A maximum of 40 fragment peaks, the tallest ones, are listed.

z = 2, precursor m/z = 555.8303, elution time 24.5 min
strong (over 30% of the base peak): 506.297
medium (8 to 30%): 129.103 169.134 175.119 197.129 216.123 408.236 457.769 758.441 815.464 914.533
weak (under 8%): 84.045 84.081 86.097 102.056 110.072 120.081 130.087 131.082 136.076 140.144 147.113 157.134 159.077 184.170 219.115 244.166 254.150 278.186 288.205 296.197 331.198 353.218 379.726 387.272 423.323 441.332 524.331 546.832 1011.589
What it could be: {"VPVGPHHVLR": "very high"}
Mods: none
Chemical formula: C51H83N17O11
Share of listed intensity explained: 72%
Backbone bonds with an ion: 9 of 9
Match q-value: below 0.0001
From protein: Sorting nexin 1 (SNX1, D8LM83)
Protein positions: 157-166
Protein's organism: Ectocarpus siliculosus
Precursor neutral mass: 1109.646 Da
Annotated peaks:
175.119: y1
288.205: y2
387.272: y3
524.331: y4
331.198: y5++
758.441: y6
379.726: y6++
815.464: y7
408.236: y7++
914.533: y8
457.769: y8++
1011.589: y9
506.297: y9++
197.129: b2
296.197: b3
353.218: b4
278.186: b3-H2O
169.134: a2
254.150: internal-PVG
86.097: Imm-L/I
110.072: Imm-H

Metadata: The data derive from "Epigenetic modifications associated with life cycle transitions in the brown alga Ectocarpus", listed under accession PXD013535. The sample was prepared from Ectocarpus siliculosus. Cleavage enzyme: trypsin. For these measurements the instrument was Q Exactive HF-X and fragmentation was done by HCD.